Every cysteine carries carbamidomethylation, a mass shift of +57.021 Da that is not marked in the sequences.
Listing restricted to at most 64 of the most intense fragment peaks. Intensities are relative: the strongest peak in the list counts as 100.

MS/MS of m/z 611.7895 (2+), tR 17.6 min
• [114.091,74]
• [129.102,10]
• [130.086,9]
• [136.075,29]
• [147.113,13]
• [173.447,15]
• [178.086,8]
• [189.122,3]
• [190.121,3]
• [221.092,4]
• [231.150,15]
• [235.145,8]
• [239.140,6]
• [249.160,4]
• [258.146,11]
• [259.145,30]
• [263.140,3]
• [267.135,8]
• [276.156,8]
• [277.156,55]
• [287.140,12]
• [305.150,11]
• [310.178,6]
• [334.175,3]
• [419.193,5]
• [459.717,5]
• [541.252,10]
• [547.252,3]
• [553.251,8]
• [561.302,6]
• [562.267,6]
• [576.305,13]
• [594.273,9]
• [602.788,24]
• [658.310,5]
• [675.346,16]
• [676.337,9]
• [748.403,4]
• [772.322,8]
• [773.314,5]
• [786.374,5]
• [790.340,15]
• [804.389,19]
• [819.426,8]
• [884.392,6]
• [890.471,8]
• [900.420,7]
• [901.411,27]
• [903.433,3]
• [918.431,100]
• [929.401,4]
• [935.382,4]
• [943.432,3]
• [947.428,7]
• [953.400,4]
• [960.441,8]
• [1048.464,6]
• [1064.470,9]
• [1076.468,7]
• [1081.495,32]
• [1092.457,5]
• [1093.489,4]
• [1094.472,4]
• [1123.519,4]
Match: (ac)-VYNENREEK (confidence 80%)
Precursor neutral mass: 1221.564 Da
Assignments: 114.091 (a1+), 129.102 (y1-H2O+), 130.086 (y1-NH3+), 136.075 (imm Y), 147.113 (y1+), 258.146 (y2-H2O+), 276.156 (y2+), 277.156 (a2+), 287.140 (b2-H2O+), 305.150 (b2+), 419.193 (b3+), 459.717 (y7++), 541.252 (y8++), 561.302 (y4+), 602.788 (prec-H2O++), 658.310 (y5-NH3+), 675.346 (y5+), 786.374 (y6-H2O+), 804.389 (y6+), 900.420 (y7-H2O+), 901.411 (y7-NH3+), 918.431 (y7+), 947.428 (b7+), 1064.470 (y8-NH3+), 1076.468 (b8+), 1081.495 (y8+)

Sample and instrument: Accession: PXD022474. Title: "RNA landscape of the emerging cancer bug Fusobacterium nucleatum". The sample was sourced from Fusobacterium nucleatum subsp. nucleatum ATCC 23726. Recorded for this sample: strain: ATCC 23726. Peptides were produced with trypsin as the protease. Run on Orbitrap Fusion, fragmented with HCD.